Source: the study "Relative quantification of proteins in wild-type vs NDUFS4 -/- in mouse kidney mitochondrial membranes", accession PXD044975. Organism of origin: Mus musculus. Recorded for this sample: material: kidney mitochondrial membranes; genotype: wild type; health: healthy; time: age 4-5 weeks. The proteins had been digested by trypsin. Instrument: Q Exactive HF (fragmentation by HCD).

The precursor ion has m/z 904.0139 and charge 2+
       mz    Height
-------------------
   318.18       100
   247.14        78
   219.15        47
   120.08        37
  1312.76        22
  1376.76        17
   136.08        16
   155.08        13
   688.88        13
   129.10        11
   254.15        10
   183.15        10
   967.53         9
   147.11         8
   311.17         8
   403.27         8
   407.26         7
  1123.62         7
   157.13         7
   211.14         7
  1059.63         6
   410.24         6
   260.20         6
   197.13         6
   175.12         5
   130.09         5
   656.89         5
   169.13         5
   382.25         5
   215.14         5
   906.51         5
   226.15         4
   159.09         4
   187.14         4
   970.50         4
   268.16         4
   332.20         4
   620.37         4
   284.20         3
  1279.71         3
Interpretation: FVALPGVGVSM[Oxidation]LNVFLK [very strong]
Calculated monoisotopic mass: 1806.0114 Da
Precursor mass error: +1.0 ppm
Cleavages seen: 10 of 16
Protein match: Cytochrome c oxidase subunit 6A1, mitochondrial (Cox6a1, P43024)
Taxon: Mus musculus
Peptide ends: one end was not made by the enzyme
Peaks accounted for: 120.08 [immonium F] | 129.10 [y1-H2O] | 130.09 [y1-NH3] | 147.11 [y1] | 155.08 [PG internal] | 183.15 [LP-CO internal] | 211.14 [LP internal] | 219.15 [a2] | 247.14 [b2] | 254.15 [PGV internal] | 260.20 [y2] | 268.16 [LPG internal] | 284.20 [VAL internal] | 311.17 [PGVG internal] | 318.18 [b3] | 407.26 [y3] | 410.24 [PGVGV internal] | 620.37 [y5] | 656.89 [y13-CH4SO++] | 688.88 [y13++] | 967.53 [y8] | 1059.63 [y10-CH4SO] | 1123.62 [y10] | 1279.71 [y12] | 1312.76 [y13-CH4SO] | 1376.76 [y13]